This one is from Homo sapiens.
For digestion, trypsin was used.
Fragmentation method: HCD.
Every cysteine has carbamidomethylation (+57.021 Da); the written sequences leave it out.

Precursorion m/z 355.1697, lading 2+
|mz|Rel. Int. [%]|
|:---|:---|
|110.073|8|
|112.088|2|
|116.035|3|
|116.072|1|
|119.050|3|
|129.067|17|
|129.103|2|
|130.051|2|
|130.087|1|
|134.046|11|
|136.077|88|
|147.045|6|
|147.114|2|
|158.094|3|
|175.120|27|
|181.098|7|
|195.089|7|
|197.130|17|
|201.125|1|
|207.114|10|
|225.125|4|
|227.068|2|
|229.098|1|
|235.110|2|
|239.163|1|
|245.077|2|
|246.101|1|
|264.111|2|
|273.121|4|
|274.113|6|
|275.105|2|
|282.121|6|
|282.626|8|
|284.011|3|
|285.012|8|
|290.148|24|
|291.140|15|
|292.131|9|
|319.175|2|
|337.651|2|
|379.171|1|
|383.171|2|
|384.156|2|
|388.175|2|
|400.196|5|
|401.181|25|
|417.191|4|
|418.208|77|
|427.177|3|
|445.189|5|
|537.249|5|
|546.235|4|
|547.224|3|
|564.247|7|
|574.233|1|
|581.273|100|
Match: GAYQDR
How sure: 85%
PTMs: none; Chemical formula: C29H44N10O11; Theoretical neutral mass: 708.3191 Da; Mass error: +8.1 ppm; Share of listed intensity explained: 74%; From protein: T-complex protein 1 subunit delta (CCT4, P50991); Location: 22-27; Taxon: Homo sapiens; Observed mass: 708.325 Da
Labelled peaks: 581.27: y4; 136.08: Y immonium; 418.21: y3; 175.12: y1; 401.18: y3-NH3; 290.15: y2; 129.07: b2; 291.14: y4^2+; 207.11: int AY-CO; 292.13: b3; 282.63: y4-NH3^2+; 564.25: y4-NH3; 400.20: y3-H2O; 273.12: y2-NH3; 158.09: y1-NH3; 235.11: int AY; 112.09: R-NH3 immonium